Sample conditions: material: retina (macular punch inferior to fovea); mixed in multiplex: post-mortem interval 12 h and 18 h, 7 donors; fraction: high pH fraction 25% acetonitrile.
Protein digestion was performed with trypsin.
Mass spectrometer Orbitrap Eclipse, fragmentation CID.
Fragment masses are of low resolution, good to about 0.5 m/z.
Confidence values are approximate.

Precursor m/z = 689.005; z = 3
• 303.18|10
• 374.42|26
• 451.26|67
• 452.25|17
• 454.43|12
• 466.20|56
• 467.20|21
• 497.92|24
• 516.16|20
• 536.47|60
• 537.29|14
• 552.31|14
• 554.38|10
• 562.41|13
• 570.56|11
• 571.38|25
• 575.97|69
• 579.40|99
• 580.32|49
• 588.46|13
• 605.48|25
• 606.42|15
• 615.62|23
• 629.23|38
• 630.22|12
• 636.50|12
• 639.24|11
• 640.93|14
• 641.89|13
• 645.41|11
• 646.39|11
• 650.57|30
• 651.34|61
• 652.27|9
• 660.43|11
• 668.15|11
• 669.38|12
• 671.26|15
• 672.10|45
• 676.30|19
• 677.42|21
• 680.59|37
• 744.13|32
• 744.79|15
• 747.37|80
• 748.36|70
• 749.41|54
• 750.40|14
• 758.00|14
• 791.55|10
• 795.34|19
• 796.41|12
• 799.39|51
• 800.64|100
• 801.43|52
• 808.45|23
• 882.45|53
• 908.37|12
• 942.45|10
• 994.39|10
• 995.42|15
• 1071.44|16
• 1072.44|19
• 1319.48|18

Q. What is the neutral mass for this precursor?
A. It comes to 2063.993 Da, via (m/z − 1.00728) × 3.

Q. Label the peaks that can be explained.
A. 303.18 (y2+); 374.42 (y6++); 454.43 (y7++); 466.20 (y3+); 467.20 (y3+ 13C); 497.92 (y8++); 562.41 (y9++ or y4-NH3+); 579.40 (y4+); 580.32 (y4+ 13C); 650.57 (y5+); 680.59 (b3+); 744.13 (b10++); 747.37 (y6+); 791.55 (b11-H2O++); 795.34 (b4+); 796.41 (b4+ 13C); 800.64 (b11++); 942.45 (b5+); 994.39 (y8+); 1071.44 (b6+)

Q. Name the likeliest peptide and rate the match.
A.
  [TMTpro]-FLDDFESC[Carbamidomethyl]PALYQR (0.99)

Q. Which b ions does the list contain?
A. b3, b4, b5, b6, b10 and b11.

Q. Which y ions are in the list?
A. y2, y3, y4, y5, y6, y7 and y8.